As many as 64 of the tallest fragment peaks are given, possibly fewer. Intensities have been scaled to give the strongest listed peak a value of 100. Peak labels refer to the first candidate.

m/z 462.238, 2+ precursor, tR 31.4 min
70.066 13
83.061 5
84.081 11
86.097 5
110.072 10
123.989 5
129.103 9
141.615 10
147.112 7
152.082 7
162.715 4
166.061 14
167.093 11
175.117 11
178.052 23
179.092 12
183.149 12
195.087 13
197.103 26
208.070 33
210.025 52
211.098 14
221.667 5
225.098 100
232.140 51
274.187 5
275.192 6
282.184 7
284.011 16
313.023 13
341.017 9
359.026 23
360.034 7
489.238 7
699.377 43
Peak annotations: 175.117 (y1); 232.140 (y2); 489.238 (y5); 699.377 (y7); 225.098 (b2); 197.103 (a2); 70.066 (P immonium); 86.097 (L/I immonium); 110.072 (H immonium)
Proposed sequence: SHPLAADGR (near certain)
Formula: C38H62N14O13; Order taken from the database: S1-H2, P3-L4, A5-D7

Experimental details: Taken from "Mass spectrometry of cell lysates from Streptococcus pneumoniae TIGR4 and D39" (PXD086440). The study's record names Streptococcus pneumoniae TIGR4 and Streptococcus pneumoniae D39. Protein cleavage by trypsin. Spectra were acquired on Q Exactive HF.